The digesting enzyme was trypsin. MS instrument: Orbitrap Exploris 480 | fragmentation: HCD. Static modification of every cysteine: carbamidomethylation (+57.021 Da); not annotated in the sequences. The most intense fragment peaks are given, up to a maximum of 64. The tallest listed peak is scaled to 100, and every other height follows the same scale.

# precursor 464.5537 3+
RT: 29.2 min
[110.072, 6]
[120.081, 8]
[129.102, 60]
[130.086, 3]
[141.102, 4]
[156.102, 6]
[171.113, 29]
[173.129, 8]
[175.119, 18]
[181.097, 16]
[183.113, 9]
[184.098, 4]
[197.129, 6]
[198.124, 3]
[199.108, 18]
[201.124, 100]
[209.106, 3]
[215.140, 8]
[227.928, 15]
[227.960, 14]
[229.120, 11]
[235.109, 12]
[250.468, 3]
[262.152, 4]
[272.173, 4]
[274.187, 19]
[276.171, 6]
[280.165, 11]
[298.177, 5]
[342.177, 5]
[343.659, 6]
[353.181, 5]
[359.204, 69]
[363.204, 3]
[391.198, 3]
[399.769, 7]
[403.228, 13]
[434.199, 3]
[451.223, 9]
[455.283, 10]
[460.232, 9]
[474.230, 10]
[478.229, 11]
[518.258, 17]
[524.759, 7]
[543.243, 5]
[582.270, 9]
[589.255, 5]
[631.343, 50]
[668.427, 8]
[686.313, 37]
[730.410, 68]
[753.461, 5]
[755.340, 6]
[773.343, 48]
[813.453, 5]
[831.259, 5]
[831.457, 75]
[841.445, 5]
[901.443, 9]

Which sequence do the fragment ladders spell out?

A neutral mass of 1390.639 Da follows from the precursor at m/z 464.5537 with charge 3+.

y fragments, read from the C-terminus, starting with one water and one proton (19.018):
y1 175.119: +156.101 = R
y2 262.152: +87.033 = S
y3 359.204: +97.052 = P
y4 474.230: +115.026 = D
y5 589.255: +115.025 = D
y6 686.313: +97.058 = P
y7 773.343: +87.030 = S
y8 901.443: +128.100 = K
From the last y ion to the whole peptide (MH+): 490.20 = an unresolved gap

What the steps support is (490.20 Da)KSPDDPSR; they leave the rest open.

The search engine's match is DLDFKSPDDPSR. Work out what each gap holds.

- DLDF: calculated 490.206, observed 490.20
Peptide mass: 1390.636 Da (calculated).

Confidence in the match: almost certain, 99%
Assignments:
m/z 120.081: imm F
m/z 175.119: y1
m/z 201.124: a2
m/z 229.120: b2
m/z 262.152: y2
m/z 342.177: y3-17
m/z 343.659: y6^2
m/z 359.204: y3
m/z 363.204: int FKS
m/z 391.198: int DFK
m/z 451.223: y8^2
m/z 474.230: y4
m/z 478.229: int DFKS
m/z 524.759: y9^2
m/z 582.270: y10^2
m/z 589.255: y5
m/z 686.313: y6
m/z 755.340: y7-18
m/z 773.343: y7
m/z 901.443: y8